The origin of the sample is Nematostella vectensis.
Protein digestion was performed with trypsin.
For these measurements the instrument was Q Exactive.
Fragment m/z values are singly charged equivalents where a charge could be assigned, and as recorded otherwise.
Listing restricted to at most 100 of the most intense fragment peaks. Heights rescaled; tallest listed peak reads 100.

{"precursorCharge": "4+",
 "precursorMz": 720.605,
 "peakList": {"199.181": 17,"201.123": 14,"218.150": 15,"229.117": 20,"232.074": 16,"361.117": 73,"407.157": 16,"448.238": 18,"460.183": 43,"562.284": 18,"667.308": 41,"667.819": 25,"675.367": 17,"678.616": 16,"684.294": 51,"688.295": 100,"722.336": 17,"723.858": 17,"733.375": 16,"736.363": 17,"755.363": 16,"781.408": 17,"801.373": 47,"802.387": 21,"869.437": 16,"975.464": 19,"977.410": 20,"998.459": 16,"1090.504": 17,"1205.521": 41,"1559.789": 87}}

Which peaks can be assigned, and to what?
218.150 y2; 448.238 y4; 562.284 y5; 675.367 y6; 1090.504 y10; 1205.521 y11; 667.308 y12++; 723.858 y13++; 1559.789 y14; 232.074 b2; 361.117 b3; 460.183 b4; 688.295 b6; 801.373 b7; 201.123 y2-NH3; 229.117 EV internal; 407.157 ENY internal

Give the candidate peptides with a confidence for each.
#1 C[Carbamidomethyl]AEVLDILENYLLKDGQDDINTEAK 99%

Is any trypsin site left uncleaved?
1 missed, following K14.